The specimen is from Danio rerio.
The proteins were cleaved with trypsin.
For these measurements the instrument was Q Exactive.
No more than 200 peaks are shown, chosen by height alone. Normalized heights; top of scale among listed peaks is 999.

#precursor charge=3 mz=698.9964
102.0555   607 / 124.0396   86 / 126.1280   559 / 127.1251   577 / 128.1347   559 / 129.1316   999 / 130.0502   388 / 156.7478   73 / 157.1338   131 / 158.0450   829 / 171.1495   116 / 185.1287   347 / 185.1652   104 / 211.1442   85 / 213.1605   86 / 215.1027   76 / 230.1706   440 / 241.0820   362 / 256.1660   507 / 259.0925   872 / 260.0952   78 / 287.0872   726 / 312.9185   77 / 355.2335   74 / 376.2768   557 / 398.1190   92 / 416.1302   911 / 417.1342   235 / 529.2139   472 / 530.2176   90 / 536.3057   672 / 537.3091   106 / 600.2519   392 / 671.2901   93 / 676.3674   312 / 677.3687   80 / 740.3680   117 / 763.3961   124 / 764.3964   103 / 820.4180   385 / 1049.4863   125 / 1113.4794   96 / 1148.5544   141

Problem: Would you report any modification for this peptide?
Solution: Yes; acetylation on the N-terminus, oxidation on M15, carbamidomethylation on C16 and a TMT 6/10/11-plex tag on K17.

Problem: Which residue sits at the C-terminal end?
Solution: Lysine (K)

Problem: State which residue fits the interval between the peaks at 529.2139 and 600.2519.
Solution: For a gap of 71.0380, the match is alanine (A), with residue mass 71.0371.

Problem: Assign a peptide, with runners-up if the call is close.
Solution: {"[Acetyl]-DEEIAALVVDNGSGM[Oxidation]C[Carbamidomethyl]K[TMT6plex]": "confident, 99%"}

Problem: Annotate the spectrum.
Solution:
y1: 376.2768
y2: 536.3057
y4: 740.3680
y8: 1113.4794
b1: 158.0450
b2: 287.0872
b3: 416.1302
b4: 529.2139
b5: 600.2519
b6: 671.2901
y4-CH4SO: 676.3674
y5-CH4SO: 763.3961
y6-CH4SO: 820.4180
y8-CH4SO: 1049.4863
y9-CH4SO: 1148.5544
b3-H2O: 398.1190
a2: 259.0925
IA-CO internal: 157.1338
IA internal: 185.1287
LV-CO internal: 185.1652
LV internal: 213.1605
VD internal: 215.1027
IAA internal: 256.1660
AALV internal: 355.2335
imm. E: 102.0555
tag ion: 230.1706
reporter ion: 126.1280
reporter ion: 127.1251
reporter ion: 128.1347
reporter ion: 129.1316
a2 isotope: 260.0952
b3 isotope: 417.1342
b4 isotope: 530.2176
y2 isotope: 537.3091
y4-CH4SO isotope: 677.3687
y5-CH4SO isotope: 764.3964

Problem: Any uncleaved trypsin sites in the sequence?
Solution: There are none.

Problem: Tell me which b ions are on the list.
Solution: b1, b2, b3, b4, b5 and b6.

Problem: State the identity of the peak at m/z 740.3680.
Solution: m/z 740.3680 = y4; the last 4 residues (GMCK), charge 1+.